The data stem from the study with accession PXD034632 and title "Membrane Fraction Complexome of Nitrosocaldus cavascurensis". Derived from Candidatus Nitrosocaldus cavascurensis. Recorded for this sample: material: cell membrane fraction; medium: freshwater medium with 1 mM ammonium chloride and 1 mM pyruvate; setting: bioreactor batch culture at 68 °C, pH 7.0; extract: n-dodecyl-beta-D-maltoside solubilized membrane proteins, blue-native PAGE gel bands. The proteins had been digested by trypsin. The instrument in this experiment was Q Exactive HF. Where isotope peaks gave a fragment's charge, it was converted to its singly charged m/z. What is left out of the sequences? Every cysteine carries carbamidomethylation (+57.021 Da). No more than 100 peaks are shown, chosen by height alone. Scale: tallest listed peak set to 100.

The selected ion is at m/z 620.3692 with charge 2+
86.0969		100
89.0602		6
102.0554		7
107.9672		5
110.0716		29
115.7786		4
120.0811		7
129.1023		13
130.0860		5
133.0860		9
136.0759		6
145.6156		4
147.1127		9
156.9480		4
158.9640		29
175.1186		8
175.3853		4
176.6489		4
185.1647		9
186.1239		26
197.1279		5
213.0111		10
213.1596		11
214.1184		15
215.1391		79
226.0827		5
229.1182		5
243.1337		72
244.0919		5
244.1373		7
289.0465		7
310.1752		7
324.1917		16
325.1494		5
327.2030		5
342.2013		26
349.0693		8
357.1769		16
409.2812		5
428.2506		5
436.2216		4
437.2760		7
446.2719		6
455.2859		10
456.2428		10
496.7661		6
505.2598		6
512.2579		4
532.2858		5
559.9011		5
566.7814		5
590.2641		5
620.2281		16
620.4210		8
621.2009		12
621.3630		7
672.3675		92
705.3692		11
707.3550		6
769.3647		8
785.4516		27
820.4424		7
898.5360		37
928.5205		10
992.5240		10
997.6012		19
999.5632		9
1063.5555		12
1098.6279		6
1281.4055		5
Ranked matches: {"EIVLLPESLAR": "very strong, 99%"}
Modified residues: none
Chemical formula: C56H98N14O17
Error: +0.3 ppm
Bonds covered: 6 of 10
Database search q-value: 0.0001
From protein: Putative Copper resistance D domain protein (NCAV_1576, A0A2K5ASY5)
Residues: 143-153
Species: Candidatus Nitrosocaldus
Residues whose order the peaks leave open: E1-I2, P6-E7, S8-A10
Fragment annotation:
y1	175.1186
y4	446.2719
y6	672.3675
y7	785.4516
y8	898.5360
y9	997.6012
b2	243.1337
b3	342.2013
b4	455.2859
b3-H2O	324.1917
b4-H2O	437.2760
a1	102.0554
a2	215.1391
internal IV-CO	185.1647
internal IV	213.1596
imm. L/I	86.0969
b2 iso1	244.1373